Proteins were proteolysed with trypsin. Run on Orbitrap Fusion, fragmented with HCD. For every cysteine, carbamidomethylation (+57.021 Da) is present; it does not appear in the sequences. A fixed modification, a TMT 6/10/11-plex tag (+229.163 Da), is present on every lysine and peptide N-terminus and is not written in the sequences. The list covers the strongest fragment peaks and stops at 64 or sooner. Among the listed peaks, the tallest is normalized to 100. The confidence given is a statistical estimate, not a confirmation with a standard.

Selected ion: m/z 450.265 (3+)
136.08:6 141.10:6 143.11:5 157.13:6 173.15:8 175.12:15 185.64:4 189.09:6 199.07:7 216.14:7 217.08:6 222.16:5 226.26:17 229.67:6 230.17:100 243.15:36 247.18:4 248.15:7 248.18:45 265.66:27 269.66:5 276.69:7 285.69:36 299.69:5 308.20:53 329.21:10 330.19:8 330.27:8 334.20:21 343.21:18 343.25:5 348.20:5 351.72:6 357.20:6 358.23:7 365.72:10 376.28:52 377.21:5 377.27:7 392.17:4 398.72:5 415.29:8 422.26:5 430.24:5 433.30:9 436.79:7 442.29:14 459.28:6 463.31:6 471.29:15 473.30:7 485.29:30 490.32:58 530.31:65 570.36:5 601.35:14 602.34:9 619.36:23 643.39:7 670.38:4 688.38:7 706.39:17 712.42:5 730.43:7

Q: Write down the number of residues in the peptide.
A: Residues: 8.

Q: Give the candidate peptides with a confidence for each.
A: SVNLSENK
Estimated probability: 99%

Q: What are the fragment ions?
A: [(230.17, "tag ion"), (376.28, "y1"), (473.30, "y2-NH3"), (490.32, "y2"), (530.31, "b3"), (601.35, "y3-H2O"), (602.34, "y3-NH3"), (619.36, "y3"), (643.39, "b4"), (688.38, "y4-H2O"), (706.39, "y4"), (712.42, "b5-H2O"), (730.43, "b5")]

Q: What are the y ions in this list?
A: y1, y2, y3 and y4.

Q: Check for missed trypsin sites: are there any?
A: Missed cleavages: none.

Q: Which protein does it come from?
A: Trafficking protein particle complex subunit 8 (TRAPPC8, Q9Y2L5), residues 1137 to 1144.

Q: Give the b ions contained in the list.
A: b3, b4 and b5.